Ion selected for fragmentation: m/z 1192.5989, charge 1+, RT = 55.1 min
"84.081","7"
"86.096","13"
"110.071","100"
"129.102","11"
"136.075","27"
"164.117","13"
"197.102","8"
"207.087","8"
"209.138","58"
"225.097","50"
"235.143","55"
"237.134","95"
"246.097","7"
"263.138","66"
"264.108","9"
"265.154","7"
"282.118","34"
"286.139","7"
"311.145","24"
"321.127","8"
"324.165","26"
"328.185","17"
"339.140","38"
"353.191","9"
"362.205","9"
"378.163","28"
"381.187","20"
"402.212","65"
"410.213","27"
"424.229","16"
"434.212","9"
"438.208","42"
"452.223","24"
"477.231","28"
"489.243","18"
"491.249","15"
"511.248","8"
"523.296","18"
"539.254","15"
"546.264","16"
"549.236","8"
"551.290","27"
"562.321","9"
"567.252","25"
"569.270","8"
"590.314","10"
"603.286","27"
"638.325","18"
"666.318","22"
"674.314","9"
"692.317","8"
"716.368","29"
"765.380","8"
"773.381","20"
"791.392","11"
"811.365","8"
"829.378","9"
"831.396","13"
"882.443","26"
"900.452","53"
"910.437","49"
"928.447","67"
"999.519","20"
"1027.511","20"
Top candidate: VYVDLGGSHVF
Conf.: 99%
Elemental formula: C56H81N13O16
Matched intensity: 74%
Bond coverage: 9 of 10
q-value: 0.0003
Protein match: Ribosome biogenesis protein BMS1 homolog (BMS1, Q14692)
Protein positions: 352-362
Organism: Homo sapiens
Precursor neutral mass: 1191.592 Da
Order not shown by the fragments: V1-Y2
What each peak is: 86.096 immonium L/I, 110.071 immonium H, 136.075 immonium Y, 197.102 SH-28 internal, 207.087 SH-18 internal, 209.138 HV-28 internal, 225.097 SH internal, 235.143 a2, 237.134 HV internal, 263.138 b2, 264.108 GSH-18 internal, 265.154 y2, 282.118 GSH internal, 286.139 DLG internal, 324.165 SHV internal, 328.185 VDL internal, 339.140 GGSH internal, 362.205 b3, 378.163 YVD internal, 381.187 GSHV internal, 402.212 y3, 477.231 b4, 489.243 y4, 491.249 YVDL internal, 546.264 y5, 562.321 a5, 590.314 b5, 603.286 y6, 716.368 y7, 773.381 b8-18, 791.392 b8, 831.396 y8, 900.452 a9, 910.437 b9-18, 928.447 b9, 999.519 a10, 1027.511 b10

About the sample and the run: Species sampled: Homo sapiens. HLA class I complexes immunoprecipitated from cells with W6/32 antibody; bound peptides eluted and analysed by LC-MS/MS on a Q Exactive. Proteolytic digestion was not part of the sample preparation. Instrument | Q Exactive.